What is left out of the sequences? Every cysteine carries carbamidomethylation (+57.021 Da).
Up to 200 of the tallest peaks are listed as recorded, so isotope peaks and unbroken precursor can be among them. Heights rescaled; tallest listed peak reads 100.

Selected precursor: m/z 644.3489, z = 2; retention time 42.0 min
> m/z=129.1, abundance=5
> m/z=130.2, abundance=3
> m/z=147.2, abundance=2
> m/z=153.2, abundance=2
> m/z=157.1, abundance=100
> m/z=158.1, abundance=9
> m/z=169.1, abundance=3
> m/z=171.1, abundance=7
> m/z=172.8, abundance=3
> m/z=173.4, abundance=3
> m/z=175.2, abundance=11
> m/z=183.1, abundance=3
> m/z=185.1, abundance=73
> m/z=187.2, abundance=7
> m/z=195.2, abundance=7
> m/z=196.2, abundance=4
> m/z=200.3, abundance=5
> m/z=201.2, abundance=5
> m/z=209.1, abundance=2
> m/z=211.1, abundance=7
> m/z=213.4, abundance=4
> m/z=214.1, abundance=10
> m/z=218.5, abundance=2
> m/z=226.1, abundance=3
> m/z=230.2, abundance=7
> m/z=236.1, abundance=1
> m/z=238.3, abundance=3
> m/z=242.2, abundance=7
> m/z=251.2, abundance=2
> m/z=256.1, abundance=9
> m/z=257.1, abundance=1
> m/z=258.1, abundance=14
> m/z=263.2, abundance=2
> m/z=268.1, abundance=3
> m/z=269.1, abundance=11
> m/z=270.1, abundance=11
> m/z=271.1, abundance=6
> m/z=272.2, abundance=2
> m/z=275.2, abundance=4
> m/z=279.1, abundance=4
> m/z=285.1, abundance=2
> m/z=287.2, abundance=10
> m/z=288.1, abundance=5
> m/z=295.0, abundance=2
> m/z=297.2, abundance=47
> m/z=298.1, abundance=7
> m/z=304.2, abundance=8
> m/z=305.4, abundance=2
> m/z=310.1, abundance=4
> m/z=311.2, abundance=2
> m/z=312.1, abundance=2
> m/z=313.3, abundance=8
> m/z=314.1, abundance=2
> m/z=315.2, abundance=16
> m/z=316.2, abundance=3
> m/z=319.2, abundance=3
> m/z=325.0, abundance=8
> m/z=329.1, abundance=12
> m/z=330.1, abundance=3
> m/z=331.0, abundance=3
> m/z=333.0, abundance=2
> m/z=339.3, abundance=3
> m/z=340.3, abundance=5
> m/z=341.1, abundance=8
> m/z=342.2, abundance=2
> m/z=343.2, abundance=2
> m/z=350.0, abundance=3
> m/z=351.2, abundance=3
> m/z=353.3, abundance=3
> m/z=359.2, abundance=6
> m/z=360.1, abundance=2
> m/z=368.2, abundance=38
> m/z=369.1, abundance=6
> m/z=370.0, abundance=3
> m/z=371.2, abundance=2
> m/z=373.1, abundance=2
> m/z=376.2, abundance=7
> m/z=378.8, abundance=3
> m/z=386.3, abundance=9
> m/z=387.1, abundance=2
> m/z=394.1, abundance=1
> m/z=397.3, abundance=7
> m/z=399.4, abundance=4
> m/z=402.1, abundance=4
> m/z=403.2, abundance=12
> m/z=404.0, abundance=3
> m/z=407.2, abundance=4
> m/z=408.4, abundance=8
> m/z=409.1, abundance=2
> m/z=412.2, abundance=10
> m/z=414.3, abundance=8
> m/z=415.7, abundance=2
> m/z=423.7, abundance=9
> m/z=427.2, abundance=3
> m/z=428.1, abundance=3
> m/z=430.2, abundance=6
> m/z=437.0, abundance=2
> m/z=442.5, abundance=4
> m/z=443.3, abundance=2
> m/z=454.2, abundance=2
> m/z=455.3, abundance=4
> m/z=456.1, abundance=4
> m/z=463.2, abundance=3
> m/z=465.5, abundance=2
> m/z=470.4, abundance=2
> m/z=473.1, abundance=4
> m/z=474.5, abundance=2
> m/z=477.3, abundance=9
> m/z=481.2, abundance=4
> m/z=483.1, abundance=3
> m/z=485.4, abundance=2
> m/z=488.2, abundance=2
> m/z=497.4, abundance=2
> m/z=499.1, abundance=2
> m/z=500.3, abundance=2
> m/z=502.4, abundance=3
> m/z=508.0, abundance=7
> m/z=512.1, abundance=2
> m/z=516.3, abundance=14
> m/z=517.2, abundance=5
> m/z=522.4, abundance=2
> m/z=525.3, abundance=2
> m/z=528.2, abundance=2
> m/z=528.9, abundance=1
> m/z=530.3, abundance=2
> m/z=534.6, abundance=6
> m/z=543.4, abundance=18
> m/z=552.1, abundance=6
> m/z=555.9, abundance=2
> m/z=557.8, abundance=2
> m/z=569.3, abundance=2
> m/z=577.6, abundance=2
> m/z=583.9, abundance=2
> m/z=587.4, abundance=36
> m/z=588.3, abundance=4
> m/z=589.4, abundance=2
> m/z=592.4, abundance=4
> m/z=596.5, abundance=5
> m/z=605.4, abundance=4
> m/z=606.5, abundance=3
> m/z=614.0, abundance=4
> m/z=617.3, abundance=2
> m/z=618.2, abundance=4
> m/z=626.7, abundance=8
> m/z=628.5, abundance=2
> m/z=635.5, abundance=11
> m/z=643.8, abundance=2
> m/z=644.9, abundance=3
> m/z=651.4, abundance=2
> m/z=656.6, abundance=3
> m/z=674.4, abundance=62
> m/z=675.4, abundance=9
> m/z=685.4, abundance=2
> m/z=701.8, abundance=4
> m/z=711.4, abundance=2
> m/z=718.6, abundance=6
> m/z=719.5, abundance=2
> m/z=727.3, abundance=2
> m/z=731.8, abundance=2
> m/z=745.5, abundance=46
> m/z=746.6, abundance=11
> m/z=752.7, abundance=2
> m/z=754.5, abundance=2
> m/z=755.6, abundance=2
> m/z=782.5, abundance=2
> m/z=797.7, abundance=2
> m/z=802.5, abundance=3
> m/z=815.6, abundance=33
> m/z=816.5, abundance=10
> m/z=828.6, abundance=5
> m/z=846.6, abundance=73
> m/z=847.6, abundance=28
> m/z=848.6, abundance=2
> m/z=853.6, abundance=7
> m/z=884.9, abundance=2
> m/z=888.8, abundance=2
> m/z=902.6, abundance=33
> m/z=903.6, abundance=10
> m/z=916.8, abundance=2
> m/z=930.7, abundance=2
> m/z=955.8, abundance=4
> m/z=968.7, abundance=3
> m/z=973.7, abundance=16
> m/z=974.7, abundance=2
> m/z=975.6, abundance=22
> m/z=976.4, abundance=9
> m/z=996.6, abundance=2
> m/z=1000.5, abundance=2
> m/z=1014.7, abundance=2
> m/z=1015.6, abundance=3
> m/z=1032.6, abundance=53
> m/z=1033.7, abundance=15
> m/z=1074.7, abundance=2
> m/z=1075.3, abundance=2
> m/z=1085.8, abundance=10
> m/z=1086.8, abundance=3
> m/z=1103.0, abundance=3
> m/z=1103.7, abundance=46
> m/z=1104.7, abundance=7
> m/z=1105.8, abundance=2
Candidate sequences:
1. AIAGETASAIVER, confident
PTMs: none
Backbone bonds with an ion: 11 of 12
Protein: ATP synthase subunit b 2 (atpF2, A9VYW8)
Position in protein: 167-179
Precursor neutral mass: 1286.683 Da
Stretches of unproven order: A1-I2
Fragment matches: 157.1 is a2 or y1-H2O, 846.6 is y8, 185.1 is b2, 674.4 is y6, 1032.6 is y10, 1103.7 is y11, 745.5 is y7, 587.4 is y5, 847.6 is y8 13C, 975.6 is y9, 543.4 is b6, 1033.7 is y10 13C, 516.3 is y4, 403.2 is y3, 635.5 is p-H2O++, 175.2 is y1, 746.6 is y7 13C, 287.2 is y2-NH3, 256.1 is b3, 386.3 is y3-NH3, 976.4 is y9 13C, 675.4 is y6 13C, 414.3 is a5, 313.3 is b4, 304.2 is y2, 1104.7 is y11 13C, 517.2 is y4 13C, 588.3 is y5 13C, 404.0 is y3 13C, 238.3 is b3-H2O, 387.1 is y3-NH3 13C

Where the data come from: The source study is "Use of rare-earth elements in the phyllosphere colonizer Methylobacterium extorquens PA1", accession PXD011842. The sample material stems from Methylorubrum extorquens PA1. Sample details: strain: PA1; material: bacterial cells. Protease: trypsin. The instrument in this experiment was Orbitrap Fusion; ions were fragmented by HCD. Fragment m/z values are accurate only to about 0.5.